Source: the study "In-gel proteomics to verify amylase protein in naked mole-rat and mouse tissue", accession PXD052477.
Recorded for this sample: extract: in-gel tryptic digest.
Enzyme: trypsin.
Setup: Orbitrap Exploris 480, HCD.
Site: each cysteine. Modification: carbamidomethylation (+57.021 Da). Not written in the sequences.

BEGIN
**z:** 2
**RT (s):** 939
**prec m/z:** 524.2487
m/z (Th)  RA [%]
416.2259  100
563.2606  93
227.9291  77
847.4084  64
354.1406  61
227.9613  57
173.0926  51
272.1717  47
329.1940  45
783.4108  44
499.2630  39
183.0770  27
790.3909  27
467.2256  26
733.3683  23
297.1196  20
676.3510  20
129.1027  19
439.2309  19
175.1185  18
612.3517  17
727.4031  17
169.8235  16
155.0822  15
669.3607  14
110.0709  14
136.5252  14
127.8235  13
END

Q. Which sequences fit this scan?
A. EAGGGLM(+15.99)SPGR
Probability: 0.99
Alternative assignments: -

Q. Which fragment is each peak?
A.
- y4+, 416.2259
- y5+, 563.2606
- y9+, 847.4084
- b5-H2O+, 354.1406
- a2+, 173.0926
- y3+, 329.1940
- y9-CH4SO+, 783.4108
- y5-CH4SO+, 499.2630
- b2-H2O+, 183.0770
- y8+, 790.3909
- b6-H2O+, 467.2256
- y7+, 733.3683
- b4-H2O+, 297.1196
- y6+, 676.3510
- y1+, 175.1185
- y6-CH4SO+, 612.3517
- internal-PG, 155.0822

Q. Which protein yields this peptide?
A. C2 calcium-dependent domain-containing protein 4C (C2cd4c, A0AAX6RWB3, Heterocephalus glaber), residues 190 to 200.

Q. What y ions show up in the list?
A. y1, y3, y4, y5, y6, y7, y8 and y9.

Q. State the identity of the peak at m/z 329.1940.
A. m/z 329.1940 is labelled y3+, which refers to the last 3 residues (PGR), charge 1+.

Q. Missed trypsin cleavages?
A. None.